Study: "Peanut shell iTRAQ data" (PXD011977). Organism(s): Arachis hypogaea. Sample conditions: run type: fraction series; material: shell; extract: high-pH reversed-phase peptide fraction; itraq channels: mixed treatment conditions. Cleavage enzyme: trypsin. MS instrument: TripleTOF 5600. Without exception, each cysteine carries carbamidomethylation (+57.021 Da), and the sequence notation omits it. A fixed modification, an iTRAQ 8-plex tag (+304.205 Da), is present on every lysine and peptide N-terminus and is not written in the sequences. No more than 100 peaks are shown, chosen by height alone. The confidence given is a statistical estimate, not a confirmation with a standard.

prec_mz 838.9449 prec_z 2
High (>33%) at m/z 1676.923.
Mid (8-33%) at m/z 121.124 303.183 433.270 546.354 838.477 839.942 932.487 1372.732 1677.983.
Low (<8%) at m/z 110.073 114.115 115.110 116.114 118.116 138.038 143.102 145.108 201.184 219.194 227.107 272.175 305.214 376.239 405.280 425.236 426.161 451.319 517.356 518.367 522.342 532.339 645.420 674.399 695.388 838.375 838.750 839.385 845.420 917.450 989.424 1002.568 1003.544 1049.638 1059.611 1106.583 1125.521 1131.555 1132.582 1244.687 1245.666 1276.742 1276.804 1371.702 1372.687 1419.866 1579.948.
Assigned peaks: 303.183 y3 +AGR, 845.420 y9, 932.487 y10 +S, 1003.544 y11 +A, 1131.555 y12 +Q, 1244.687 y13 +I, 433.270 b1 +Q, 546.354 b2 +I, 674.399 b3 +Q, 1002.568 b7, 405.280 a1, 518.367 a2, 1676.923 precursor, 305.214 tag ion, 114.115 tag reporter, 115.110 tag reporter, 116.114 tag reporter, 118.116 tag reporter
Match: QIQASGISAVDAGR [high, 95%]
Mods: only the fixed ones
Calculated monoisotopic mass: 1675.9160 Da
Bond coverage: 7 of 13
Neutral mass: 1675.875 Da
Order not shown by the fragments: G6-I7, S8-D11, A12-R14